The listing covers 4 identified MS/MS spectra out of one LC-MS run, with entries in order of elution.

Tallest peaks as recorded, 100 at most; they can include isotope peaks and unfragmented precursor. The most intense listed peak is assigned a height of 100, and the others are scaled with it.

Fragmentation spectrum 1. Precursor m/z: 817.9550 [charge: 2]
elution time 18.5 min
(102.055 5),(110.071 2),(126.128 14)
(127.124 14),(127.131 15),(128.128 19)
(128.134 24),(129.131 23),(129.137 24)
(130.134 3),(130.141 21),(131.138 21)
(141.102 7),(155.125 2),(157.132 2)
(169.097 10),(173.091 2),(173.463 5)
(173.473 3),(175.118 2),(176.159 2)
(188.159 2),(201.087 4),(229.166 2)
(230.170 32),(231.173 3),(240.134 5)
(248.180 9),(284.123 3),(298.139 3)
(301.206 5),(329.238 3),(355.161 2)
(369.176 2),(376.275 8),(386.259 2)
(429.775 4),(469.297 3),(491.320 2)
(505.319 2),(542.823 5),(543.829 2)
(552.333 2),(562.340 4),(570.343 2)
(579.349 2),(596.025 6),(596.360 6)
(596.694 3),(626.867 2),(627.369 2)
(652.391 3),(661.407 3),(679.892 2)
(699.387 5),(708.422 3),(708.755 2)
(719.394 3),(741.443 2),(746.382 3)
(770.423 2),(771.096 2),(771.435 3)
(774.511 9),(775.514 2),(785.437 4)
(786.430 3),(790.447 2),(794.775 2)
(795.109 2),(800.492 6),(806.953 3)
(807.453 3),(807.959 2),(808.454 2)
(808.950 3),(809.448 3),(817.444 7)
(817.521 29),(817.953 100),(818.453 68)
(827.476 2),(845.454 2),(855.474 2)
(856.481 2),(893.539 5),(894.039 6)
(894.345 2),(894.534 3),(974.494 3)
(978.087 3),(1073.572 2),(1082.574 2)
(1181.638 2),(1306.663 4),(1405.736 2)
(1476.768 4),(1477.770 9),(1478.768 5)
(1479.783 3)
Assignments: 376.275 (y1 +K(tmt)); 505.319 (y2 +E); 562.340 (y3 +G); 661.407 (y4 +V); 790.447 (y5 +E); 1306.663 (y11); 329.238 (b1 +(tmt)-V); 386.259 (b2 +G); 746.382 (b6); 845.454 (b7 +V); 974.494 (b8 +E); 1073.572 (b9 +V); 808.950 (precursor-18(2+)); 817.953 (precursor(2+)); 102.055 (imm E); 230.170 (cleaved tag); 126.128 (reporter ion); 127.124 (reporter ion); 127.131 (reporter ion); 128.128 (reporter ion); 128.134 (reporter ion); 129.131 (reporter ion); 129.137 (reporter ion); 130.134 (reporter ion); 130.141 (reporter ion); 131.138 (reporter ion); 231.173 (cleaved tag M+1); 809.448 (precursor-18(2+) M+1); 818.453 (precursor(2+) M+1)
Peptide call: (tmt)-VGGSSEVEVGEK(tmt)
Probability correct: 90%
Matched intensity: 61%

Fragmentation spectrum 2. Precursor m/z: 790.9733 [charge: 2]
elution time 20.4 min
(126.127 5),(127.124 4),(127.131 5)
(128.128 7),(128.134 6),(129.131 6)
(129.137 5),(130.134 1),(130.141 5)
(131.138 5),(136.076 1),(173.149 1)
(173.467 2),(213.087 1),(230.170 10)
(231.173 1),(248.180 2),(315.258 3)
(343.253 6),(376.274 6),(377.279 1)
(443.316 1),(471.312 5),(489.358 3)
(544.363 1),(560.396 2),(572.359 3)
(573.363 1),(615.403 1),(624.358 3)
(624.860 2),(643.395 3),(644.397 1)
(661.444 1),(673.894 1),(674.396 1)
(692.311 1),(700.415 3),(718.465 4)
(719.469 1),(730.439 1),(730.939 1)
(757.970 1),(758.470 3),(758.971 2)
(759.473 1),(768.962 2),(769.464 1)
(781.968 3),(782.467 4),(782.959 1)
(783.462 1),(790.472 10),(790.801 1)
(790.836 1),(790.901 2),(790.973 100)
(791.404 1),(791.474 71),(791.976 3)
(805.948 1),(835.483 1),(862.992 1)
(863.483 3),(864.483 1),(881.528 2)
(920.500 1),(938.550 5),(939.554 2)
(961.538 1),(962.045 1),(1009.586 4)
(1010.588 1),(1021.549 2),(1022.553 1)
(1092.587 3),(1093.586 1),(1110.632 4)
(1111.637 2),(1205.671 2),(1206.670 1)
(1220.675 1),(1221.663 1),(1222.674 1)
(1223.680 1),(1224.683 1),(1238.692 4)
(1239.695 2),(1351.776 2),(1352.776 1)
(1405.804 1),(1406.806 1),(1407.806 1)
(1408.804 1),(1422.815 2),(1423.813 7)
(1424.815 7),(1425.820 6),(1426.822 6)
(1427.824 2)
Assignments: 376.274 (y1 +K(tmt)); 489.358 (y2 +L); 560.396 (y3 +A); 661.444 (y4 +T); 718.465 (y5 +G); 881.528 (y6 +Y); 938.550 (y7 +G); 1009.586 (y8 +A); 1110.632 (y9 +T); 1238.692 (y10 +Q); 343.253 (b1 +(tmt)-L); 471.312 (b2 +Q); 572.359 (b3 +T); 643.395 (b4 +A); 700.415 (b5 +G); 863.483 (b6 +Y); 920.500 (b7 +G); 1021.549 (b8 +T); 1092.587 (b9 +A); 1205.671 (b10 +L); 1220.675 (y10-18); 1221.663 (y10-17); 315.258 (a1); 443.316 (a2); 544.363 (a3); 615.403 (a4); 835.483 (a6); 781.968 (precursor-18(2+)); 782.467 (precursor-17(2+)); 790.973 (precursor(2+)); 136.076 (imm Y); 230.170 (cleaved tag); 126.127 (reporter ion); 127.124 (reporter ion); 127.131 (reporter ion); 128.128 (reporter ion); 128.134 (reporter ion); 129.131 (reporter ion); 129.137 (reporter ion); 130.134 (reporter ion); 130.141 (reporter ion); 131.138 (reporter ion); 231.173 (cleaved tag M+1); 377.279 (y1 M+1); 573.363 (b3 M+1); 644.397 (b4 M+1); 719.469 (y5 M+1); 791.474 (precursor(2+) M+1); 791.976 (precursor(2+) M+2); 864.483 (b6 M+1); 939.554 (y7 M+1); 1010.588 (y8 M+1); 1022.553 (b8 M+1); 1093.586 (b9 M+1); 1111.637 (y9 M+1); 1206.670 (b10 M+1); 1222.674 (y10-17 M+1); 1223.680 (y10-17 M+2); 1224.683 (y10-17 M+3); 1239.695 (y10 M+1)
Peptide call: (tmt)-LQTAGYGTALK(tmt)
Probability correct: 99%
Matched intensity: 80%

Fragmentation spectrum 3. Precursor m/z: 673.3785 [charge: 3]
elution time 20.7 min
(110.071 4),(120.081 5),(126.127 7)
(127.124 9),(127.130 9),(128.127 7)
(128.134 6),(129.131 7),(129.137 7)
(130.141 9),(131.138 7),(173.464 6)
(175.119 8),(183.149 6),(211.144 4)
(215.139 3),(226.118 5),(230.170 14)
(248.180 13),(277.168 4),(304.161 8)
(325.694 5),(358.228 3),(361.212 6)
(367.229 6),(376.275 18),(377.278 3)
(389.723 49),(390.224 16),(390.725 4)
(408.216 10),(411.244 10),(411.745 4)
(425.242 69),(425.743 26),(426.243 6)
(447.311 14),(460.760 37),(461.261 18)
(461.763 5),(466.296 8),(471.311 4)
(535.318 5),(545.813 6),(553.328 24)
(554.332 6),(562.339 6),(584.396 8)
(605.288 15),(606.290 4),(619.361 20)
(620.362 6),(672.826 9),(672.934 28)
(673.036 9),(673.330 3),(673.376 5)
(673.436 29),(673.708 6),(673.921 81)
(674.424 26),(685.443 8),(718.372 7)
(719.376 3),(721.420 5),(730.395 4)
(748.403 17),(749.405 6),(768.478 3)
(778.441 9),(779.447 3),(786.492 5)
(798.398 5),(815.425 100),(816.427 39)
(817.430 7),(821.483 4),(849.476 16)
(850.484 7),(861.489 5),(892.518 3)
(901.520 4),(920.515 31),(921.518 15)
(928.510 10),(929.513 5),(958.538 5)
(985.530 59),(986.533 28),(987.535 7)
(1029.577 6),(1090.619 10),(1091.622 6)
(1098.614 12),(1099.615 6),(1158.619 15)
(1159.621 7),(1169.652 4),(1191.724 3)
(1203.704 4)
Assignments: 175.119 (y1 +R); 304.161 (y2 +E); 605.288 (y5 +TAE); 718.372 (y6 +L); 815.425 (y7 +P); 408.216 (y7(2+)); 928.510 (y8 +L); 985.530 (y9 +G); 1098.614 (y10 +I); 1169.652 (y11 +A); 367.229 (b1 +(tmt)-H); 466.296 (b2 +V); 553.328 (b3 +S); 277.168 (b3(2+)); 325.694 (b4(2+) +P); 721.420 (b5 +A); 361.212 (b5(2+)); 778.441 (b6 +G); 389.723 (b6(2+)); 849.476 (b7 +A); 425.242 (b7(2+)); 920.515 (b8 +A); 460.760 (b8(2+)); 1090.619 (b10 +IG); 545.813 (b10(2+)); 1203.704 (b11 +L); 798.398 (y7-17); 535.318 (b3-18); 821.483 (a7); 892.518 (a8); 673.376 (precursor(3+)); 183.149 (internal LP-28); 211.144 (internal LP); 215.139 (internal LT); 226.118 (internal PAG); 110.071 (imm H); 230.170 (cleaved tag); 126.127 (reporter ion); 127.124 (reporter ion); 127.130 (reporter ion); 128.127 (reporter ion); 128.134 (reporter ion); 129.131 (reporter ion); 129.137 (reporter ion); 130.141 (reporter ion); 131.138 (reporter ion); 390.224 (b6(2+) M+1); 390.725 (b6(2+) M+2); 425.743 (b7(2+) M+1); 426.243 (b7(2+) M+2); 461.261 (b8(2+) M+1); 461.763 (b8(2+) M+2); 554.332 (b3 M+1); 606.290 (y5 M+1); 673.708 (precursor(3+) M+1); 719.376 (y6 M+1); 779.447 (b6 M+1); 816.427 (y7 M+1); 817.430 (y7 M+2); 850.484 (b7 M+1); 921.518 (b8 M+1); 929.513 (y8 M+1); 986.533 (y9 M+1); 987.535 (y9 M+2); 1091.622 (b10 M+1); 1099.615 (y10 M+1)
Peptide call: (tmt)-HVSPAGAAIGLPLTAEER
Probability correct: 99%
Matched intensity: 69%

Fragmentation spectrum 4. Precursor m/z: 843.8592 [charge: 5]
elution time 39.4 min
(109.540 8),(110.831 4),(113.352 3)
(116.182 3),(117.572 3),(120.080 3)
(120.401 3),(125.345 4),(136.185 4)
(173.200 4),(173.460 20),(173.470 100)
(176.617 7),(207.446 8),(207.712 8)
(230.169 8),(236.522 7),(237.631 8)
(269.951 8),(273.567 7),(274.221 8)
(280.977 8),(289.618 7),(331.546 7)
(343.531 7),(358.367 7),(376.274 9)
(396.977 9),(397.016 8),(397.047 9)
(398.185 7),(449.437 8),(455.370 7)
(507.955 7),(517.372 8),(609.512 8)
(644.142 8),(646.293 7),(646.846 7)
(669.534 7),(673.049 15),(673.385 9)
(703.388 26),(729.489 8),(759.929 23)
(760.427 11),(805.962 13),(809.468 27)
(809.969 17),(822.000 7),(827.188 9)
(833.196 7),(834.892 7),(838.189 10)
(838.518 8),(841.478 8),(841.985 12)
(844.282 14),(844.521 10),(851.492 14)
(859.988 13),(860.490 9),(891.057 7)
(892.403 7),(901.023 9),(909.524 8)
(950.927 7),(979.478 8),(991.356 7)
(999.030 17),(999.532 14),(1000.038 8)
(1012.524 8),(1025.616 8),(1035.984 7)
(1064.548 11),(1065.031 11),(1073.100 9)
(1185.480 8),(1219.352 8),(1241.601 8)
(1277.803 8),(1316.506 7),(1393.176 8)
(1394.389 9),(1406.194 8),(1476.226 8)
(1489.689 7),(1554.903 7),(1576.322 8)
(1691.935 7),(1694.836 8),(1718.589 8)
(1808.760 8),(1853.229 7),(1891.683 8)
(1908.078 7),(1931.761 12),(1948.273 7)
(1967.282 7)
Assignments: 376.274 (y1 +K(tmt)); 805.962 (y10(2+)); 841.478 (y11(2+) +A); 999.030 (y14(2+) +GEE); 1064.548 (y15(2+) +M); 646.846 (b8(2+)); 703.388 (b9(2+) +L); 759.929 (b10(2+) +L); 809.468 (b11(2+) +V); 859.988 (b12(2+) +T); 909.524 (b13(2+) +V); 120.080 (imm F); 230.169 (cleaved tag); 760.427 (b10(2+) M+1); 809.969 (b11(2+) M+1); 841.985 (y11(2+) M+1); 860.490 (b12(2+) M+1); 999.532 (y14(2+) M+1); 1000.038 (y14(2+) M+2)
Peptide call: (tmt)-AAFDEGK(tmt)DLLVTVQAAMGEEAAIDFK(tmt)ENTSK(tmt)
Probability correct: 90%
Matched intensity: 25%

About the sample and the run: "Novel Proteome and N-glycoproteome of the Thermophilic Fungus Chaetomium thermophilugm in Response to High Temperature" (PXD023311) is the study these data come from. Source species: Thermochaetoides thermophila. The sample: strain: CGMCC 3.17990; material: mycelium; medium: CCM medium; time: 3 days growth; temperature: 30, 50 and 55 °C mixed in one TMT set; fraction: 4. For digestion, trypsin was used. These are HCD spectra acquired on Q Exactive Plus.